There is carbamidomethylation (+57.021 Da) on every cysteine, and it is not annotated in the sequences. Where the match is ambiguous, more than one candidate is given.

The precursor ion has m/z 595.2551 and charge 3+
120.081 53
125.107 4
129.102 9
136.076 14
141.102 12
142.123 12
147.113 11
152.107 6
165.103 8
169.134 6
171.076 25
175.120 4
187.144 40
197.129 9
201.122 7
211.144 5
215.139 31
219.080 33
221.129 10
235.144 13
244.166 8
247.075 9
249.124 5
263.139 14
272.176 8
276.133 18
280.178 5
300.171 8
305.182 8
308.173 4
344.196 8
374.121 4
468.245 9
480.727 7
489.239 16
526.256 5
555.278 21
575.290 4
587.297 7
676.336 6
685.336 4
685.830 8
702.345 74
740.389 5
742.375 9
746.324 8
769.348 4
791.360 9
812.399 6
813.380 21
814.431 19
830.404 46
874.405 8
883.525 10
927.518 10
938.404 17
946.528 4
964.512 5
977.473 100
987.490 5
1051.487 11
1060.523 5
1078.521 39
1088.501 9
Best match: DMEEDIIM[Oxidation]DTSGHFK
Estimated probability: 0.99
Modifications: oxidation on M8
Calculated monoisotopic mass: 1782.7441 Da
Precursor mass error: -0.3 ppm
Share of listed intensity explained: 20%
Backbone bonds with an ion: 7 of 14
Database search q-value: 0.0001
Precursor neutral mass: 1782.743 Da
Residues the ladder does not order: D1-M2, E3-I6, S11-F14
Interpreted peaks: 120.081 [immonium F] | 219.080 [a2] | 938.404 [y8] | 1051.487 [y9] | 147.113 [y1] | 791.360 [y7] | 247.075 [b2] | 129.102 [y1-18] | 874.405 [y8-64] | 676.336 [y6] | 526.256 [y9^2+] | 987.490 [y9-64] | 575.290 [y5] | 769.348 [y13^2+]

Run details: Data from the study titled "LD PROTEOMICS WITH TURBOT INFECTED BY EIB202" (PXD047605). This one is from Scophthalmus maximus. Sample conditions: material: liver lipid droplets; time: 48 hours post-injection; treatment: PBS injection (control). Proteolysis was carried out with trypsin. Note that the data were acquired on Q Exactive HF with HCD fragmentation.